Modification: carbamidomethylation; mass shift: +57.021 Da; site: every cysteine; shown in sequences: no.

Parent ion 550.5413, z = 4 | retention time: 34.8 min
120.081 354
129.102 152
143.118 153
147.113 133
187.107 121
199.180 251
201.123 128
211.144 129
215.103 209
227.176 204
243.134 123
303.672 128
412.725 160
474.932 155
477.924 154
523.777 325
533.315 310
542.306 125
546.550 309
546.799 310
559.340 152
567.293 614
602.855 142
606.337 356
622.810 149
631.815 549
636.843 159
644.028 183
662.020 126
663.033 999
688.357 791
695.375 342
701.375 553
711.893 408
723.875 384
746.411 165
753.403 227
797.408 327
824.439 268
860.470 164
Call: NHLLQFALESPAKSPASSSSK
Posterior probability: 90%
Formula: C96H155N27O32
Calculated mass: 2198.1331 Da
Error: +1.3 ppm
Share of listed intensity explained: 50%
Backbone bonds with an ion: 7 of 20
Neutral mass: 2198.136 Da
Order not fixed by the main ion series: N1-Q5, P11-S20
Marked peaks:
120.081 354 immonium F
129.102 152 y1-18
143.118 153 unknown
147.113 133 y1
187.107 121 unknown
199.180 251 int LL-28
201.123 128 unknown
211.144 129 unknown
215.103 209 unknown
227.176 204 int LL
243.134 123 int LE
303.672 128 b5^2
412.725 160 b7^2
474.932 155 unknown
477.924 154 unknown
523.777 325 y11^2
533.315 310 unknown
542.306 125 unknown
546.550 309 unknown
546.799 310 unknown
559.340 152 unknown
567.293 614 y12^2
602.855 142 unknown
606.337 356 b5
622.810 149 y13-18^2
631.815 549 y13^2
636.843 159 unknown
644.028 183 unknown
662.020 126 unknown
663.033 999 unknown
688.357 791 y14^2
695.375 342 unknown
701.375 553 unknown
711.893 408 unknown
723.875 384 y15^2
746.411 165 unknown
753.403 227 b6
797.408 327 y16^2
824.439 268 b7
860.470 164 unknown

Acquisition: Experimental condition: run type: standard. Precursor fragmentation: HCD. Material: synthetic peptides.